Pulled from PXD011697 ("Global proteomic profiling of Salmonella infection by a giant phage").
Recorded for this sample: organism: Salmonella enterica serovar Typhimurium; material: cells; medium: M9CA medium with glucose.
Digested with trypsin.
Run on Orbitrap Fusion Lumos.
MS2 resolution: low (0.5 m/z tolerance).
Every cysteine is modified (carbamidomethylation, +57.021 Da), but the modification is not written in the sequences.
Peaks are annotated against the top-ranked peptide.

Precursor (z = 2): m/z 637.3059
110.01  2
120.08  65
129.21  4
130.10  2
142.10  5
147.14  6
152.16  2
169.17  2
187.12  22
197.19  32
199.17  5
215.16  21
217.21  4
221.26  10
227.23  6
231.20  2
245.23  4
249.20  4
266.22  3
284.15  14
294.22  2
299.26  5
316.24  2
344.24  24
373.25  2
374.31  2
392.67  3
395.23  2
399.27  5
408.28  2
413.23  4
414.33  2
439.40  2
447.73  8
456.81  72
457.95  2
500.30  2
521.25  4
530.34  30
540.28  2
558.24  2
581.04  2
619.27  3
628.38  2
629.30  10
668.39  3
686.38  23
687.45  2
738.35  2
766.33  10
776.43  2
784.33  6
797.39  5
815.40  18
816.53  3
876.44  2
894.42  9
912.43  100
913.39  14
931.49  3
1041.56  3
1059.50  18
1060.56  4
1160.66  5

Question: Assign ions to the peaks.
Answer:
  147.14 y1 +K
  284.15 y2 +H
  413.23 y3 +E
  629.30 y5 +SE
  686.38 y6 +G
  815.40 y7 +E
  912.43 y8 +P
  456.81 y8(2+)
  1059.50 y9 +F
  530.34 y9(2+)
  1160.66 y10 +T
  215.16 b2 +IT
  129.21 y1-H2O
  266.22 y2-H2O
  395.23 y3-H2O
  668.39 y6-H2O
  797.39 y7-H2O
  894.42 y8-H2O
  447.73 y8-H2O(2+)
  1041.56 y9-H2O
  197.19 b2-H2O
  344.24 b3-H2O
  187.12 a2
  110.01 imm H
  120.08 imm F
  687.45 y6+i
  816.53 y7+i
  913.39 y8+i
  1060.56 y9+i

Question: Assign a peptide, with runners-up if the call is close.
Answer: ITFPEGSEEHK (near certain)

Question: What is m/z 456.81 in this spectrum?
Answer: The ion y8(2+) gives the peak at m/z 456.81; it corresponds to the last 8 residues (PEGSEEHK), charge 2+.

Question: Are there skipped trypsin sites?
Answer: None present.